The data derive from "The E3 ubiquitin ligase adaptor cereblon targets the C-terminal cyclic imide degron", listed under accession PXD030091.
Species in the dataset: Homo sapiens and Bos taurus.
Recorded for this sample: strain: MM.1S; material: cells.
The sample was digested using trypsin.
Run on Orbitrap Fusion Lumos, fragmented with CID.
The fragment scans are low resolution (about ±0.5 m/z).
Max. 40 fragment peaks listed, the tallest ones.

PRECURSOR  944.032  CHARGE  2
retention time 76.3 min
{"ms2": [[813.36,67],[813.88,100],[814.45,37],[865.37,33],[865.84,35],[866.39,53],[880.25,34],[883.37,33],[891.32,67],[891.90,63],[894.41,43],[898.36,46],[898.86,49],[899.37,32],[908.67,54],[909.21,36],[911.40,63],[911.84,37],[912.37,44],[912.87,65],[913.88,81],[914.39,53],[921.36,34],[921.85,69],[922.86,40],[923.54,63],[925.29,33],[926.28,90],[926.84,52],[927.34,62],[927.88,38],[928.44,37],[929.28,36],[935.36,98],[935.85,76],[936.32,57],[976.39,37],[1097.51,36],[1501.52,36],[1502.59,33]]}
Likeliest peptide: [TMT6plex]-RVNQAIWLLC[Carbamidomethyl]TGAR (prob. 60%)
Observed mass: 1886.049 Da
Ions assigned:
m/z 976.39: y8
m/z 911.40: b6
m/z 1097.51: b7
m/z 935.36: precursor-H2O^2+